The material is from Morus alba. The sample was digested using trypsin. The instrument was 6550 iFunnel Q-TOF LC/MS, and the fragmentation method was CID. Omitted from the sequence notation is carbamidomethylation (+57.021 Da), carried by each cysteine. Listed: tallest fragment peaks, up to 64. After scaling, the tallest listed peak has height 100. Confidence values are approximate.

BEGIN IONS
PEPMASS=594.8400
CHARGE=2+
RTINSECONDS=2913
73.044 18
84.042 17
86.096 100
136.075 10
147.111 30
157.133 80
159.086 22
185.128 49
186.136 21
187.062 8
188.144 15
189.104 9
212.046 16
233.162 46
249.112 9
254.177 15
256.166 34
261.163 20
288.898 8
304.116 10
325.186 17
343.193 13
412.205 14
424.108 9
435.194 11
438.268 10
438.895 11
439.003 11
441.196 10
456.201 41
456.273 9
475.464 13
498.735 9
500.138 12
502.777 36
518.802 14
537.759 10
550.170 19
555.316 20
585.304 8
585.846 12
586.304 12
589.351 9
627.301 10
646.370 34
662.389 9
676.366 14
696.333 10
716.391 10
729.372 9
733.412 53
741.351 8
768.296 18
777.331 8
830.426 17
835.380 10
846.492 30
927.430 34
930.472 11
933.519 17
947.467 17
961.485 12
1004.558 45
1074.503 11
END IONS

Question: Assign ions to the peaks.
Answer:
86.096 → imm(L/I)
147.111 → y1
157.133 → a2
185.128 → b2
256.166 → b3
325.186 → b4-18
343.193 → b4
438.268 → b5-18
456.273 → b5
502.777 → y10^2
585.846 → precursor-18^2
589.351 → y5
646.370 → y6
716.391 → y7-17
729.372 → b8
733.412 → y7
830.426 → b9
846.492 → y8
933.519 → y9
1004.558 → y10

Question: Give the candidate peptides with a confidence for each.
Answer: AIASLSGETIVK
Est. probability: 90%

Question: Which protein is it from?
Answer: Protein RCC2-like protein (L484_019402, W9RZ02, Morus notabilis), residues 223 to 234.

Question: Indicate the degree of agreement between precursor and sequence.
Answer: The computed m/z is 594.8454; the error is therefore -9.0 ppm.